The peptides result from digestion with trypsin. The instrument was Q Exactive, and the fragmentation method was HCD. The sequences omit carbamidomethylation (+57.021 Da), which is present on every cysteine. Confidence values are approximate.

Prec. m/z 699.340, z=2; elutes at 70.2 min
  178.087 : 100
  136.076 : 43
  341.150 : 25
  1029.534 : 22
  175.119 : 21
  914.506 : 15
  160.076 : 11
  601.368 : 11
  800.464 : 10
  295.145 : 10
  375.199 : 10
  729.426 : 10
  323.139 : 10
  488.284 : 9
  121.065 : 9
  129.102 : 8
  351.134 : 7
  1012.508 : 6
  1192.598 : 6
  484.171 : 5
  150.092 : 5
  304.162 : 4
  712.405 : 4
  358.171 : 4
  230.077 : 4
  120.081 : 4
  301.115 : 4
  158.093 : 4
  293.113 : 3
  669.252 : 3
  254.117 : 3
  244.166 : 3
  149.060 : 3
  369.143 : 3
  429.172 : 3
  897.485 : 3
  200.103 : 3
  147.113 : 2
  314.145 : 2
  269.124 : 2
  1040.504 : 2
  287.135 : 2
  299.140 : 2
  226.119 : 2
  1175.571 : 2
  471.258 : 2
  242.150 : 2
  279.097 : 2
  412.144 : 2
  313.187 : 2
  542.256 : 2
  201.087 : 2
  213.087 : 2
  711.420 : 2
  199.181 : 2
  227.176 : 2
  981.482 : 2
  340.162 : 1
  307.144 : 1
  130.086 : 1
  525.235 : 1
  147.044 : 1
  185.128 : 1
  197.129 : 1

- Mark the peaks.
  * 175.119 = y1
* 304.162 = y2
* 375.199 = y3
* 488.284 = y4
* 601.368 = y5
* 729.426 = y6
* 800.464 = y7
* 914.506 = y8
* 1029.534 = y9
* 1192.598 = y10
* 369.143 = b2
* 484.171 = b3
* 669.252 = b5
* 158.093 = y1-NH3
* 287.135 = y2-NH3
* 358.171 = y3-NH3
* 471.258 = y4-NH3
* 711.420 = y6-H2O
* 712.405 = y6-NH3
* 897.485 = y8-NH3
* 1012.508 = y9-NH3
* 1175.571 = y10-NH3
* 351.134 = b2-H2O
* 178.087 = a1
* 341.150 = a2
* 185.128 = internal-LA
* 199.181 = internal-LL-CO
* 200.103 = internal-AQ
* 201.087 = internal-AE
* 227.176 = internal-LL
* 230.077 = internal-DN
* 242.150 = internal-QL
* 279.097 = internal-YD
* 301.115 = internal-DNA
* 313.187 = internal-AQL
* 314.145 = internal-NAQ
* 429.172 = internal-DNAQ
* 136.076 = Imm-Y

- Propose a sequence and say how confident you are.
  (ac)-YYDNAQLLAER 0.90

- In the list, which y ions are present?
  y1, y2, y3, y4, y5, y6, y7, y8, y9 and y10.

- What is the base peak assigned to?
  The annotation at m/z 178.087 is a1, which stands for the first residue (Y), charge 1+, minus CO.

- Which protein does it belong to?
  Cytoplasmic filament protein A (cfpA, Q73PF7), residues 392 to 402.